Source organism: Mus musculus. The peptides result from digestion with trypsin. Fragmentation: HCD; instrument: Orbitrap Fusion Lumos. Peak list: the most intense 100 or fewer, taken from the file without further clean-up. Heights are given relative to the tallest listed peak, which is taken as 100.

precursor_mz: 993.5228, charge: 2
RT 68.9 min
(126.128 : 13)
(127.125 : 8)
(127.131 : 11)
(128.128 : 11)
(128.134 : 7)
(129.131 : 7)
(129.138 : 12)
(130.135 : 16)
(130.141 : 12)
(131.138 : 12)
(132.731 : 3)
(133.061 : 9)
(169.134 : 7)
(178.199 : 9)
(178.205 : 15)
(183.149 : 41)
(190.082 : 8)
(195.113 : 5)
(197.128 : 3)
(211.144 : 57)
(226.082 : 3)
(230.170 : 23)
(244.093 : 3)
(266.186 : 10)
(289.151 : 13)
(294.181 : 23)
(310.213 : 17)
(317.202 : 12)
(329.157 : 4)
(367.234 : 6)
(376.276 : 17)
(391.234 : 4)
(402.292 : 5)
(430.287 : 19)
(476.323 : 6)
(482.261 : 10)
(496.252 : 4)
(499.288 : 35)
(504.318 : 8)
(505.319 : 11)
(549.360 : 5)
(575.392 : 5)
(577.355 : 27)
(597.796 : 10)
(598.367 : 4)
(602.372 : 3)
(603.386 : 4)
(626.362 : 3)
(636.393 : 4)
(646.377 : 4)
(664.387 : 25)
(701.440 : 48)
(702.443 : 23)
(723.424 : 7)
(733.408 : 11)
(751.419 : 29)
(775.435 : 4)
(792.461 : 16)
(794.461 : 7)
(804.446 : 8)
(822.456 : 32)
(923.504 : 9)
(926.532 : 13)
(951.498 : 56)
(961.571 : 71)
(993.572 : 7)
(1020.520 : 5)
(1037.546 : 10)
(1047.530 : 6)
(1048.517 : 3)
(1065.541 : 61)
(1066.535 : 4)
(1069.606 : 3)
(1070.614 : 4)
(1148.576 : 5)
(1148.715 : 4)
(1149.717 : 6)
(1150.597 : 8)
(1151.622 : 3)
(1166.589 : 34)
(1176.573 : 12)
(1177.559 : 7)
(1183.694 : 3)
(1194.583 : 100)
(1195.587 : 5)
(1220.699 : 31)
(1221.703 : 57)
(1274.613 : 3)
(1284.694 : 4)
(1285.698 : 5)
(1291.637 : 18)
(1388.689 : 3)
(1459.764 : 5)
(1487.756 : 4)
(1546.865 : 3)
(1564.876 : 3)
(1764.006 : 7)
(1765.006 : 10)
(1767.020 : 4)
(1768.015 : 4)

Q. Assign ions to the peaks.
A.
ion	m/z
y1 +N	133.061
y2 +G	190.082
y3 +V	289.151
y5 +PL	499.288
y8 +PPV	792.461
b1 +[+229.1629]-S	317.202
b2 +L	430.287
b3 +F	577.355
b4 +S	664.387
b5 +S	751.419
b6 +A	822.456
b7 +E	951.498
b8 +N	1065.541
b9 +E	1194.583
b10 +P	1291.637
b11 +P	1388.689
b12 +V	1487.756
y5-NH3	482.261
y8-NH3	775.435
b4-H2O	646.377
b5-H2O	733.408
b6-H2O	804.446
b8-H2O	1047.530
b8-NH3	1048.517
b9-H2O	1176.573
b9-NH3	1177.559
b10-NH3	1274.613
a2	402.292
a3	549.360
a4	636.393
a5	723.424
a6	794.461
a7	923.504
a8	1037.546
a9	1166.589
a12	1459.764
internal PV-CO	169.134
internal PL-CO	183.149
internal PP	195.113
internal PV	197.128
internal PL	211.144
internal EN-H2O	226.082
internal EN	244.093
internal PPV	294.181
internal VPL	310.213
internal PLVG	367.234
internal PPVP	391.234
internal PPVPL	504.318
internal PPVPLV	603.386
intact tag	230.170
tag reporter	126.128
tag reporter	127.125
tag reporter	127.131
tag reporter	128.128
tag reporter	128.134
tag reporter	129.131
tag reporter	129.138
tag reporter	130.135
tag reporter	130.141
tag reporter	131.138
b8 isotope	1066.535
b9 isotope	1195.587

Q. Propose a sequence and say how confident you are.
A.
1. [+229.1629]-SLFSSAENEPPVPLVGN | 0.99

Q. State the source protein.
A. Carbonic anhydrase 3 (Ca3, P16015), residues 227 to 243.

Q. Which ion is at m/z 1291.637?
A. The peak at m/z 1291.637 is assigned to b10, which represents the first 10 residues (SLFSSAENEP), charge 1+.

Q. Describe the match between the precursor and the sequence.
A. Theoretical m/z = 993.5227, thus error = +0.1 ppm.